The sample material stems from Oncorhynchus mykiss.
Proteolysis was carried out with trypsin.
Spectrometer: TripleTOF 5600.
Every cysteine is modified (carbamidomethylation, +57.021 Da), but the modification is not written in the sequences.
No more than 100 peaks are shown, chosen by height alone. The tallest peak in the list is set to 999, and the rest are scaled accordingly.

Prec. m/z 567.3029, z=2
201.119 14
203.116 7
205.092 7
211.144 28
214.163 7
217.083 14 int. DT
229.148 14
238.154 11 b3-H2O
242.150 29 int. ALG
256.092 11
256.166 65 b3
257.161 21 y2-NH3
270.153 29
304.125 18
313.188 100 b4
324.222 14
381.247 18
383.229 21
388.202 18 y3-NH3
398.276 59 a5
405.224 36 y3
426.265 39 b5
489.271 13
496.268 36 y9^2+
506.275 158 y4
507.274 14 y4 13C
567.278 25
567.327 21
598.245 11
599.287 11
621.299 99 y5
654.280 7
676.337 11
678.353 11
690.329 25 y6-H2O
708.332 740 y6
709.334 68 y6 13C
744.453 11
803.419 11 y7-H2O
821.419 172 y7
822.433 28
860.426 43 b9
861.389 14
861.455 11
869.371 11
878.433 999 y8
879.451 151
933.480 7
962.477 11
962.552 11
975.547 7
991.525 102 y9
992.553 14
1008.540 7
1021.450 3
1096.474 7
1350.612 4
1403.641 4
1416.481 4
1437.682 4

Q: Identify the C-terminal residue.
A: The residue is arginine (R).

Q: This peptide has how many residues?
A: The peptide is 11 residues long.

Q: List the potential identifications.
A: AALGISDTMVR
Confidence: secure

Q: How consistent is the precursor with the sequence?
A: The calculated m/z comes out at 567.3028, for an error of +0.2 ppm.